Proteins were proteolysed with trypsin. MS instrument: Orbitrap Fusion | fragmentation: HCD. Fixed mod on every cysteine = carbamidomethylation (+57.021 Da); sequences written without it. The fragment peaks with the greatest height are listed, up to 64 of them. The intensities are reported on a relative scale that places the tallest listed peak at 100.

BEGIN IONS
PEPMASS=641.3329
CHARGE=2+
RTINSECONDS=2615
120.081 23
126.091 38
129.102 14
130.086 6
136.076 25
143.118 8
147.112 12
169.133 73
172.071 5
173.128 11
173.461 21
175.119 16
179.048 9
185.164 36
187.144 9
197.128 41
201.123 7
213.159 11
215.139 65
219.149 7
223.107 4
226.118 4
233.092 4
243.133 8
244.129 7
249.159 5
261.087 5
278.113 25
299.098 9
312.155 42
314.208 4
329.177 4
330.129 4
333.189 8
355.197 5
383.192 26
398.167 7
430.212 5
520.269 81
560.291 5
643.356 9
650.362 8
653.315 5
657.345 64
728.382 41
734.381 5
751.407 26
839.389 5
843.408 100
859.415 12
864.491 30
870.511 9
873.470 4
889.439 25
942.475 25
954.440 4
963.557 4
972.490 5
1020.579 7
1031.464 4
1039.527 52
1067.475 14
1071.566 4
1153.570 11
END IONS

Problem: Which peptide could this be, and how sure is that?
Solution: EIPVDAPWQAR
Match confidence: 99%

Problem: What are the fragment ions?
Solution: [(843.408, "y(7)"), (520.269, "y(9)(2+)"), (215.139, "a(2)"), (657.345, "y(5)"), (1039.527, "y(9)"), (312.155, "internal PVD"), (728.382, "y(6)"), (383.192, "internal PVDA"), (942.475, "y(8)"), (175.119, "y(1)"), (243.133, "b(2)"), (560.291, "y(4)"), (329.177, "y(5)(2+)")]

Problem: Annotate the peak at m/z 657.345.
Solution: It is y(5) at m/z 657.345: the last 5 residues (PWQAR), charge 1+.

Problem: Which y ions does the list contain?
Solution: y1, y4, y5, y6, y7, y8 and y9.

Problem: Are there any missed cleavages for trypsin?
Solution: Zero.

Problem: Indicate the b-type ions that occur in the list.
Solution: b2.